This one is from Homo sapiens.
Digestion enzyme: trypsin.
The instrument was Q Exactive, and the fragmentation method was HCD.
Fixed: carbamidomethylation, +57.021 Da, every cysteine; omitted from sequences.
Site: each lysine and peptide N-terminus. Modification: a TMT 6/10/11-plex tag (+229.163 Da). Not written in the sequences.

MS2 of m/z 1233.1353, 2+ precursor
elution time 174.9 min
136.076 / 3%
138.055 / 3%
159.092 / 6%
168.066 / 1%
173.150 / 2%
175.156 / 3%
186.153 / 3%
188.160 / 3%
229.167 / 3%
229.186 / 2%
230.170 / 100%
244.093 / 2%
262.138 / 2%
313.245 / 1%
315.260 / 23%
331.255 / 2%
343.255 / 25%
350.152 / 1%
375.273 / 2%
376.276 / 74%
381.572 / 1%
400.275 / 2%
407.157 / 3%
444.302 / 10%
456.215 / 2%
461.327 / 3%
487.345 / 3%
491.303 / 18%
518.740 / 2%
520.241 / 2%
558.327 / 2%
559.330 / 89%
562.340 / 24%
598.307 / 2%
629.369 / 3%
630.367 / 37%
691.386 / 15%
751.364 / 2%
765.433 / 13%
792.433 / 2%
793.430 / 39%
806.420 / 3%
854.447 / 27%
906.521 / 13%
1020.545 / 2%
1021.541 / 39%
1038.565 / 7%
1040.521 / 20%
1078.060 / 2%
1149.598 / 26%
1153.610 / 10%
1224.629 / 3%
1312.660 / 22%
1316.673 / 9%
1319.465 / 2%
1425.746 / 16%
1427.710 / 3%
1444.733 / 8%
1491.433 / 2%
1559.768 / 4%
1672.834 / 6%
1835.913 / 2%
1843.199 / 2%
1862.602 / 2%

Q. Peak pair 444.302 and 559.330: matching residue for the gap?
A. The gap amounts to 115.028; the matching residue is aspartate (D) at residue mass 115.027.

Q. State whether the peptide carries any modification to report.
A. Nope.

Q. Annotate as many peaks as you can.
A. 376.276 y1 | 491.303 y2 | 562.340 y3 | 691.386 y4 | 854.447 y5 | 1040.521 y6 | 1153.610 y7 | 1316.673 y8 | 1444.733 y9 | 1559.768 y10 | 1672.834 y11 | 1835.913 y12 | 343.255 b1 | 444.302 b2 | 559.330 b3 | 630.367 b4 | 793.430 b5 | 906.521 b6 | 1021.541 b7 | 1149.598 b8 | 1312.660 b9 | 1425.746 b10 | 1427.710 y9-NH3 | 315.260 a1 | 765.433 a5 | 1224.629 precursor-NH3²⁺ | 244.093 int DQ | 350.152 int WY | 407.157 int DQY | 520.241 int YLDQ | 136.076 Imm-Y | 159.092 Imm-W | 230.170 whole tag

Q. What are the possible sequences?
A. ITDAYLDQYLWYEADK (near certain, 99%)

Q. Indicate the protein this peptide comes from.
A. Pre-mRNA-processing-splicing factor 8 (PRPF8, Q6P2Q9), residues 917 to 932.

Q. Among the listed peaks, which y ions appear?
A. y1, y2, y3, y4, y5, y6, y7, y8, y9, y10, y11 and y12.

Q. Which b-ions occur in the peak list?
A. b1, b2, b3, b4, b5, b6, b7, b8, b9 and b10.